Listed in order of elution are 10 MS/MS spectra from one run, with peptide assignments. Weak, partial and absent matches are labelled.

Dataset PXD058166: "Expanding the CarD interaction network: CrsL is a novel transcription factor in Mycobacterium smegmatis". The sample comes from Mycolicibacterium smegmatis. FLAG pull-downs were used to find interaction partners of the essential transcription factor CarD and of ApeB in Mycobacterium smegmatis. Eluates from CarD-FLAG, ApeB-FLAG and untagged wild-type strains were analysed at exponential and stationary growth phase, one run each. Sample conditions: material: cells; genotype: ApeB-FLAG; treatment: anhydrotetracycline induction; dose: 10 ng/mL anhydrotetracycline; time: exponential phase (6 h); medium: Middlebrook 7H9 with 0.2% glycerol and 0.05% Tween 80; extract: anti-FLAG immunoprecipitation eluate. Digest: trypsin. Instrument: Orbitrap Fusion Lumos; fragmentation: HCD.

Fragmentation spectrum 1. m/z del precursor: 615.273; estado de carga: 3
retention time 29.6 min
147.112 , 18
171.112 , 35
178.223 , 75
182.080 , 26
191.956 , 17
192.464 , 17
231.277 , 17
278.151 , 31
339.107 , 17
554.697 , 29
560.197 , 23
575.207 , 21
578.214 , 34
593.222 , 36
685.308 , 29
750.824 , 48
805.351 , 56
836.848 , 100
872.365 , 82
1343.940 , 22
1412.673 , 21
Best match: VAGDMSEVGSRAEM(+15.99)EMK at M+1 (likely, 80%) / VAGDM(+15.99)SEVGSRAEMEMK at M+1 (unlikely, 5%)
The fragments leave the site open.
Protein: Fatty acid synthase (MSMEI_4637, I7GCU8)
Taxon: Mycolicibacterium smegmatis
Precursor neutral mass: 1842.797 Da (M+1 peak)
Marked peaks, assuming the first:
m/z 147.112: y1
m/z 171.112: b2
m/z 278.151: y2
m/z 685.308: y12²⁺
m/z 750.824: y13²⁺
m/z 836.848: y15²⁺
m/z 872.365: y16²⁺

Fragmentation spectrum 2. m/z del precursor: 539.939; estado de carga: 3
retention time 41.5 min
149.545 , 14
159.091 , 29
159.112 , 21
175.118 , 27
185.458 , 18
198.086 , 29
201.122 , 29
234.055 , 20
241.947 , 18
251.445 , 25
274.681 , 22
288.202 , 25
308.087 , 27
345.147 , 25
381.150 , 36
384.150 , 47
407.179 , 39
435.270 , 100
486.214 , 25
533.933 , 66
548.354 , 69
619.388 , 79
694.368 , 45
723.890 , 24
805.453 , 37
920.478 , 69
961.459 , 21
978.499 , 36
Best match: QSGE(-18.01)WKDGEALFLR (possible, 40%) / QS(-18.01)GEWKDGEALFLR (possible, 40%)
The fragments leave the site open.
Precursor neutral mass: 1616.795 Da
Marked peaks, assuming the first:
m/z 159.091: imm(W)
m/z 175.118: y1
m/z 198.086: b2-H2O
m/z 274.681: y4²⁺
m/z 288.202: y2
m/z 384.150: b4
m/z 407.179: b7²⁺
m/z 435.270: y3
m/z 533.933: precursor-H2O³⁺
m/z 548.354: y4
m/z 619.388: y5
m/z 805.453: y7
m/z 920.478: y8

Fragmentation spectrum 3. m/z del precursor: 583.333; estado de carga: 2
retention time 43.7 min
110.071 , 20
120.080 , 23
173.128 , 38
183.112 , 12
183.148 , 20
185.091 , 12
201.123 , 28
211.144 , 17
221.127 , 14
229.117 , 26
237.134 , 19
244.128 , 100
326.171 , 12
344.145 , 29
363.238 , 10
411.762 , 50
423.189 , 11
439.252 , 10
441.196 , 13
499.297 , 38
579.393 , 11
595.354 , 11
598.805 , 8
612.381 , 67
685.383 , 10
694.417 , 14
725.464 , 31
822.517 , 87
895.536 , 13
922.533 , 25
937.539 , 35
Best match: IDDPILRVPQ (confident, 99%)
Protein: Probable M18 family aminopeptidase 2 (apeB, I7FLC6)
Taxon: Mycolicibacterium smegmatis
Precursor neutral mass: 1164.651 Da
Marked peaks:
m/z 183.148: int. PI-CO
m/z 201.123: a2
m/z 211.144: int. PI
m/z 229.117: b2
m/z 244.128: y2
m/z 326.171: y3-NH3
m/z 344.145: b3
m/z 363.238: y6²⁺
m/z 411.762: y7²⁺
m/z 423.189: b4-H2O
m/z 439.252: int. DPIL
m/z 441.196: b4
m/z 499.297: y4
m/z 579.393: int. PILRV
m/z 595.354: y5-NH3
m/z 612.381: y5
m/z 725.464: y6
m/z 822.517: y7
m/z 922.533: b8
m/z 937.539: y8

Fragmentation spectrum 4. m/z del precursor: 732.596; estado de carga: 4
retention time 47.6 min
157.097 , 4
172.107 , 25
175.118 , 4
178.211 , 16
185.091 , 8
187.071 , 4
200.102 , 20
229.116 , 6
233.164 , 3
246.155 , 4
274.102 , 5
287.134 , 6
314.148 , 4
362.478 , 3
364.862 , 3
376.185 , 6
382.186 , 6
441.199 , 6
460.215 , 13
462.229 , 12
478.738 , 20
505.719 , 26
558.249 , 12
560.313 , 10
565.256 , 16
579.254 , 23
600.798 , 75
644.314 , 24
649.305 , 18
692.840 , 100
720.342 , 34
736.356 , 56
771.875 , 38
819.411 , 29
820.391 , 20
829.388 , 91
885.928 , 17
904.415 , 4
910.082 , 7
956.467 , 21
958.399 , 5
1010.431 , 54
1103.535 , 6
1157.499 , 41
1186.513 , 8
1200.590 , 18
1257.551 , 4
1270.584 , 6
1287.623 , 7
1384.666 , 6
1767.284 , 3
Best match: (+57.02)-AASPHSLC(+57.02)EFIDASPSPFHVC(+57.02)ATAAAR (likely, 65%)
Precursor neutral mass: 2926.355 Da
Marked peaks:
m/z 157.097: int. SP-CO
m/z 172.107: a2
m/z 175.118: y1
m/z 185.091: int. SP
m/z 187.071: int. DA
m/z 200.102: b2
m/z 229.116: int. ID
m/z 246.155: y2
m/z 274.102: int. DAS
m/z 287.134: b3
m/z 376.185: int. FID
m/z 382.186: int. PFH
m/z 441.199: b8²⁺
m/z 462.229: y13³⁺
m/z 478.738: y9²⁺
m/z 505.719: b9²⁺
m/z 560.313: y6
m/z 579.254: b10²⁺
m/z 600.798: y11²⁺
m/z 644.314: y12²⁺
m/z 692.840: y13²⁺
m/z 720.342: y7
m/z 736.356: y14²⁺
m/z 771.875: y15²⁺
m/z 819.411: y8
m/z 829.388: y16²⁺
m/z 885.928: y17²⁺
m/z 910.082: y25³⁺
m/z 956.467: y9
m/z 1010.431: b9
m/z 1103.535: y10
m/z 1157.499: b10
m/z 1200.590: y11
m/z 1270.584: b11
m/z 1287.623: y12
m/z 1384.666: y13

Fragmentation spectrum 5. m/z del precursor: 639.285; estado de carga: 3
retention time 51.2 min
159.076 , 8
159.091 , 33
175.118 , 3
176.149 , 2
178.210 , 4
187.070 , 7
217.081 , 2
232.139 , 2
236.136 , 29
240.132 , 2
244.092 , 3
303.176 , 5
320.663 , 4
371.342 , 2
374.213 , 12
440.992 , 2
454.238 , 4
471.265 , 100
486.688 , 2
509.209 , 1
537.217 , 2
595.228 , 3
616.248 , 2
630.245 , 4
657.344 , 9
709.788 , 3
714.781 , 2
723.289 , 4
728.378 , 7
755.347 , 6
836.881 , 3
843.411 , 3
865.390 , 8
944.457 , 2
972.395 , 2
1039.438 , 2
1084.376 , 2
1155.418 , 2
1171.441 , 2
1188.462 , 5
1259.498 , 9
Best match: DAGYTELAETDAWPAAGR + a sodium ion in place of a proton (+21.982 Da) (site open) (probable, 90%)
Protein: Probable M18 family aminopeptidase 2 (apeB, I7FLC6)
Taxon: Mycolicibacterium smegmatis
Precursor neutral mass: 1914.833 Da
Marked peaks:
m/z 159.076: a2
m/z 159.091: imm(W)
m/z 175.118: y1
m/z 187.070: b2
m/z 217.081: int. TD
m/z 232.139: y2
m/z 236.136: y5²⁺
m/z 240.132: int. PAA
m/z 244.092: b3
m/z 303.176: y3
m/z 320.663: y6-NH3²⁺
m/z 374.213: y4
m/z 454.238: y5-NH3
m/z 471.265: y5
m/z 657.344: y6
m/z 728.378: y7
m/z 755.347: y14²⁺
m/z 836.881: y15²⁺
m/z 843.411: y8
m/z 865.390: y16²⁺
m/z 944.457: y9
m/z 972.395: b9
m/z 1188.462: b11
m/z 1259.498: b12

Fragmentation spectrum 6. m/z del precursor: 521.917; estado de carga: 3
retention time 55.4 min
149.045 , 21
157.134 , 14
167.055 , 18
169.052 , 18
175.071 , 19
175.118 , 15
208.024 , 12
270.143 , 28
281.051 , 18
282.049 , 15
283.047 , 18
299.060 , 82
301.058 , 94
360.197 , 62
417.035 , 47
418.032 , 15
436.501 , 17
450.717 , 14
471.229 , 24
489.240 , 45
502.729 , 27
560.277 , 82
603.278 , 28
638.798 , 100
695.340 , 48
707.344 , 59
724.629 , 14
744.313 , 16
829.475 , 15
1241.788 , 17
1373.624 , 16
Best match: SSLAFDTIFAEGQR and a sodium ion in place of a proton (+21.982 Da), position not fixed by the fragments (probable, 90%)
Protein: UvrABC system protein A (uvrA, A0QYW4)
Taxon: Mycolicibacterium smegmatis
Precursor neutral mass: 1562.729 Da
Marked peaks:
m/z 175.071: b2
m/z 175.118: y1
m/z 270.143: b3-H2O
m/z 360.197: y3
m/z 471.229: y4-H2O
m/z 489.240: y4
m/z 560.277: y5
m/z 603.278: y10²⁺
m/z 638.798: y11²⁺
m/z 695.340: y12²⁺
m/z 707.344: y6
m/z 744.313: b7

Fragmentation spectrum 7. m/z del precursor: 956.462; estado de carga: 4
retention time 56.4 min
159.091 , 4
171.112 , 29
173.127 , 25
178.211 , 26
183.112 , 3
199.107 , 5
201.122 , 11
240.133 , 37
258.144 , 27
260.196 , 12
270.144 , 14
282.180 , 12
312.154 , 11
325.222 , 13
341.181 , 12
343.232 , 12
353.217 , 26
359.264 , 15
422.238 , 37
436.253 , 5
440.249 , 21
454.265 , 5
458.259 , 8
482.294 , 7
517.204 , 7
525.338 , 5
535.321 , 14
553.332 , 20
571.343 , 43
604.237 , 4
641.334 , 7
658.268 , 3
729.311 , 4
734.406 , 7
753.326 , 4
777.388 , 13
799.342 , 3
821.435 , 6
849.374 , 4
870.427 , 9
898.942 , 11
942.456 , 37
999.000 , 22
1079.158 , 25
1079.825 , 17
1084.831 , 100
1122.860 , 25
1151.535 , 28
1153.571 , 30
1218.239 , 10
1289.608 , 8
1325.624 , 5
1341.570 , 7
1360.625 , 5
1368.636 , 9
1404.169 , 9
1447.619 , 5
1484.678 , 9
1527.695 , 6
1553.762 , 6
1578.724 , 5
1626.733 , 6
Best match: unknown
Precursor neutral mass: 3821.819 Da

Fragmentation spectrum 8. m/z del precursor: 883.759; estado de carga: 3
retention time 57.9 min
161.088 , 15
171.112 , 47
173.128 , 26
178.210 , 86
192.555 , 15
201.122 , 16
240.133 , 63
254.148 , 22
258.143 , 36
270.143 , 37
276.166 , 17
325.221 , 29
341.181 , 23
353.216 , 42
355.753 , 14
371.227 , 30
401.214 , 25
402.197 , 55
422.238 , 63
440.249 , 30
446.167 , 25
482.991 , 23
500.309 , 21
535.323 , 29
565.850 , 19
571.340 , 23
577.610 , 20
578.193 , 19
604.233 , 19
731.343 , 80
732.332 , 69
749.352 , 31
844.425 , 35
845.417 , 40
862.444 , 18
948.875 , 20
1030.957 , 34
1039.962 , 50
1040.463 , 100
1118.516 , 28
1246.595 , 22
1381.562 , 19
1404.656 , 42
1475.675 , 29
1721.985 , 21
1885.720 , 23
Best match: no confident match
Precursor neutral mass: 2648.255 Da

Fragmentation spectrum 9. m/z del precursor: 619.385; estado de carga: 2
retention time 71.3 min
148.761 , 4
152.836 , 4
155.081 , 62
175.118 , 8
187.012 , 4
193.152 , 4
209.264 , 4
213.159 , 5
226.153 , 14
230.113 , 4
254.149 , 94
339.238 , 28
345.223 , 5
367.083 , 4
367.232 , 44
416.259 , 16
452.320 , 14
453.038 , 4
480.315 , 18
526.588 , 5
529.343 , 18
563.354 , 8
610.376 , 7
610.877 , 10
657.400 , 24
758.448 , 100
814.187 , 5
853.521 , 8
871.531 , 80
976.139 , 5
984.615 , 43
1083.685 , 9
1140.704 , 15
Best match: PGVLLTQIAAVR (confident, 99%)
Protein: Fatty acid synthase (MSMEI_4637, I7GCU8)
Taxon: Mycolicibacterium smegmatis
Precursor neutral mass: 1236.755 Da
Marked peaks:
m/z 155.081: b2
m/z 175.118: y1
m/z 213.159: int. VL
m/z 226.153: a3
m/z 230.113: int. TQ
m/z 254.149: b3
m/z 339.238: a4
m/z 345.223: y3
m/z 367.232: b4
m/z 416.259: y4
m/z 452.320: a5
m/z 480.315: b5
m/z 529.343: y5
m/z 563.354: b6-H2O
m/z 610.376: precursor-H2O²⁺
m/z 657.400: y6
m/z 758.448: y7
m/z 853.521: y8-H2O
m/z 871.531: y8
m/z 984.615: y9
m/z 1083.685: y10
m/z 1140.704: y11

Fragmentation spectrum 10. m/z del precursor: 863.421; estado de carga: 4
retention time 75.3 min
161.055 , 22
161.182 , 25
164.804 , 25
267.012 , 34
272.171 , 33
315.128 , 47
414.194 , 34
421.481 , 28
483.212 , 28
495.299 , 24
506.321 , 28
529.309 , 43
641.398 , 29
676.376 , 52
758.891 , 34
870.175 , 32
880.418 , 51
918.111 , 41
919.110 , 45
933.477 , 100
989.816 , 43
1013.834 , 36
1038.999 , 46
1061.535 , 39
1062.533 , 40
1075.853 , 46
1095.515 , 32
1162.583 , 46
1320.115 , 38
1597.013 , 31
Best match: AGVDAADVLGFDLMTHDLAPSAVTGAAGEFVSAPR plus a sodium ion in place of a proton (+21.982 Da), site not determined (possible, 40%)
Precursor neutral mass: 3449.655 Da
Marked peaks:
m/z 272.171: y2
m/z 414.194: b5
m/z 529.309: y5
m/z 676.376: y6
m/z 758.891: y16²⁺
m/z 880.418: y26³⁺
m/z 918.111: y27³⁺
m/z 933.477: y9
m/z 1061.535: y11
m/z 1062.533: y11 isotope
m/z 1095.515: b22²⁺
m/z 1162.583: y12
m/z 1320.115: y26²⁺